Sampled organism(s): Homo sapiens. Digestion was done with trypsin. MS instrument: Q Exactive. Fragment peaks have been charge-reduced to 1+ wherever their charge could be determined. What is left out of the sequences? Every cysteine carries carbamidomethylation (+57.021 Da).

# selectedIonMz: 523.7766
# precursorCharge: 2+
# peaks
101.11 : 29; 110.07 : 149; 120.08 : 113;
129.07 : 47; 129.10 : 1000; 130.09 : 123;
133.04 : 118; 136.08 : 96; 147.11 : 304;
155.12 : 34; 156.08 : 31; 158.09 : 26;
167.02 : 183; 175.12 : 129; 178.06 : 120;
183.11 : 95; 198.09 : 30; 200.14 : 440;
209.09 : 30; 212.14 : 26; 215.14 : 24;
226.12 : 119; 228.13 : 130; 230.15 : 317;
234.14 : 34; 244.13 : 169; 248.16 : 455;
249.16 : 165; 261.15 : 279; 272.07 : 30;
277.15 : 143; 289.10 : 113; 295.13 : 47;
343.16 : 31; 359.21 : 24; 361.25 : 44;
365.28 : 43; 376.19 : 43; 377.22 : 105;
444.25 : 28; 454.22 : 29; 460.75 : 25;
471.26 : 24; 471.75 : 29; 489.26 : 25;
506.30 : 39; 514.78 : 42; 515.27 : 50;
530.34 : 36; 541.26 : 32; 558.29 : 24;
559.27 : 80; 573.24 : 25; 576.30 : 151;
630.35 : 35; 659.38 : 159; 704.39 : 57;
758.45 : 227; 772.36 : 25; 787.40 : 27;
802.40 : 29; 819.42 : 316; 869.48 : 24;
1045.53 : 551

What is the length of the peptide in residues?
The peptide has 9 residues.

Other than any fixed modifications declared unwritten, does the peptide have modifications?
No, none to report.

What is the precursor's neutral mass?
With 1.00728 as the proton mass, (m/z − 1.00728) × 2 = 1045.539 Da.

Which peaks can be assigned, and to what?
147.11 → y1
261.15 → y2
376.19 → y3
489.26 → y4
576.30 → y5
704.39 → y6
819.42 → y7
228.13 → b2
343.16 → b3
471.26 → b4
558.29 → b5
129.10 → y1-H2O
130.09 → y1-NH3
244.13 → y2-NH3
559.27 → y5-NH3
802.40 → y7-NH3
454.22 → b4-NH3
541.26 → b5-NH3
200.14 → a2
514.78 → prec-H2O²⁺
515.27 → prec-NH3²⁺
444.25 → LDKS internal
101.11 → K immonium

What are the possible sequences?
{"NLDKSIDNK": "99%"}